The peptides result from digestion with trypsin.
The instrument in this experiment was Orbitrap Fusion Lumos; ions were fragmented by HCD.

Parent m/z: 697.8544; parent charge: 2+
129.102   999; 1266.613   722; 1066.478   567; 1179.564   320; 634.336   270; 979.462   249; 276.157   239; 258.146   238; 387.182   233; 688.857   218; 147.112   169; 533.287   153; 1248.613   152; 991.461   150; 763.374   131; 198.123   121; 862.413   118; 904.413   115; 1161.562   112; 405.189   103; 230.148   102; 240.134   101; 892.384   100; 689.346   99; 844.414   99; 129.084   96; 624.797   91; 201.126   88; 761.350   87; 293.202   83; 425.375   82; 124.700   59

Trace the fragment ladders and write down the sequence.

Precursor record: m/z 697.8544 | charge 2+ | neutral mass 1393.694 Da.

Starting from water plus a proton (19.018), the y series reads from the C-terminus:
y1 147.112: +128.094 = K
y2 276.157: +129.045 = E
y3 405.189: +129.032 = E
y4 533.287: +128.098 = K
y5 634.336: +101.049 = T
y6 763.374: +129.038 = E
y8 979.462: +216.088 = a gap consistent with D + T, or E + S
y9 1066.478: +87.016 = S
y10 1179.564: +113.086 = L/I
y11 1266.613: +87.049 = S
End of the y ladder to MH+: 128.09 = K

Take a proton (1.007) as the start and read the b series from the N-terminus:
b ion 761.350: +760.343 = a stretch that the mass alone does not identify
b ion 862.413: +101.063 = T
b ion 1248.613: +386.200 = a stretch that the mass alone does not identify
Gap from the last b ion to MH+ - H2O: 128.08 = K

The steps fix KSLS[gap 216.088]ETKEEK, where a mass stands for residues that they leave open. L stands for leucine or isoleucine, which have the same mass.

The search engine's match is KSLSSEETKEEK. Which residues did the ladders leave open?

SE weighs 216.075, for the gap of 216.088.
Peptide mass: 1393.694 Da (calculated).

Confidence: firm
Assignments: 129.102 is y1-H2O | 147.112 is y1 | 198.123 is b2-H2O | 230.148 is int. TK | 258.146 is y2-H2O | 276.157 is y2 | 387.182 is y3-H2O | 405.189 is y3 | 533.287 is y4 | 624.797 is b11^2+ | 634.336 is y5 | 688.857 is p-H2O^2+ | 689.346 is p-NH3^2+ | 761.350 is b7 | 763.374 is y6 | 844.414 is b8-H2O | 862.413 is b8 | 979.462 is y8 | 1066.478 is y9 | 1161.562 is y10-H2O | 1179.564 is y10 | 1248.613 is b11 | 1266.613 is y11